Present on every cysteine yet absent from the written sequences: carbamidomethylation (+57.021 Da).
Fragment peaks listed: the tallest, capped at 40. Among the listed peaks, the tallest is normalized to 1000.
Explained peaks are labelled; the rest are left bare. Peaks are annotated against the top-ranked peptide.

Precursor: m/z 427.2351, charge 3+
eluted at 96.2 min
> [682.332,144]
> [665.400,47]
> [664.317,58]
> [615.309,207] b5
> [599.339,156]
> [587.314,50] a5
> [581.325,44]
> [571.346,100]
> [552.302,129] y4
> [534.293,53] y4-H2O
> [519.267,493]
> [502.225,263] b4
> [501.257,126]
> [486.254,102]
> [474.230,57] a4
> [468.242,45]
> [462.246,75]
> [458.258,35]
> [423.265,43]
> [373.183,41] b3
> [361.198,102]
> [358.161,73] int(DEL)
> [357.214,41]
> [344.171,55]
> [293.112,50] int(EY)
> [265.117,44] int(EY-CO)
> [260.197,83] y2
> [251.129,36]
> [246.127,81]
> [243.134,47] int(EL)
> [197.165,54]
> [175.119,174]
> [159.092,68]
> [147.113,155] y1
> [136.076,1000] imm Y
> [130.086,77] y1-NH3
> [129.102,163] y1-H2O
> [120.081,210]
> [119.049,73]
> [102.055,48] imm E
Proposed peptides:
1. TRDELIEYIK [99%]
PTMs: none; Elemental formula: C57H94N14O19; Explained intensity: 52%; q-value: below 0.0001; From protein: Coiled-coil domain-containing protein 91 (CCDC91, Q7Z6B0); Location: 392-401; Observed mass: 1278.683 Da; Order taken from the database: T1-D3, E7-Y8
Probably co-isolated: KLDELYGTWR [z=3] - y1 175.119 | b3 357.214 | y2 361.198 | y3 462.246 | b4 486.254 | y4 519.267 | b5 599.339 | y5 682.332

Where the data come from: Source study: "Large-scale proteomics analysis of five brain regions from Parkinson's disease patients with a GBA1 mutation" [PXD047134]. The biological material was derived from Homo sapiens. Sample details: material: brain tissue; clinical group: idiopathic Parkinson's disease. Digestion protease: trypsin. Tandem mass spectra were obtained on Q Exactive HF by means of HCD fragmentation.